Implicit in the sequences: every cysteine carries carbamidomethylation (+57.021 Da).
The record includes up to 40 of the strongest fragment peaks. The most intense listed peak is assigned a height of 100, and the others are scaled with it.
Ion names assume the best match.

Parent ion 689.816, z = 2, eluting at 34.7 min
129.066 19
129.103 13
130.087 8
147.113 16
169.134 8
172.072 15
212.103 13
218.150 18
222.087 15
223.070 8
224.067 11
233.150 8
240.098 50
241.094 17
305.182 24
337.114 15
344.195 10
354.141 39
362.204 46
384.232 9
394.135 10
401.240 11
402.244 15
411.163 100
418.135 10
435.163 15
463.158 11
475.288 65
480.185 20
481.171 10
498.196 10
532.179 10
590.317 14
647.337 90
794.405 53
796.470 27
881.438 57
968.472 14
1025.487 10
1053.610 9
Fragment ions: 147.113: y1 +K, 218.150: y2 +A, 305.182: y3 +S, 362.204: y4 +G, 475.288: y5 +L, 590.317: y6 +D, 647.337: y7 +G, 794.405: y8 +F, 881.438: y9 +S, 968.472: y10 +S, 1025.487: y11 +G, 240.098: b2 +[-17.0265]-QQ, 354.141: b3 +N, 411.163: b4 +G, 498.196: b5 +S, 129.103: y1-H2O, 130.087: y1-NH3, 344.195: y4-H2O, 222.087: b2-H2O, 223.070: b2-NH3, 337.114: b3-NH3, 394.135: b4-NH3, 480.185: b5-H2O, 481.171: b5-NH3, 212.103: a2, 172.072: int NG
Likeliest peptide: [-17.0265]-QQNGSSFGDLGSAK
Estimated probability: 99%
Alternatives: n/a
PTMs: cyclisation to pyroglutamate on the N-terminus; Bond coverage: 12 of 13; Protein: Arf-GAP domain and FG repeat-containing protein 2 (AGFG2, O95081); Residues: 431-444; Order not shown by the fragments: Q1-Q2

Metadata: This sample is of Homo sapiens origin. Precursors were fragmented using HCD.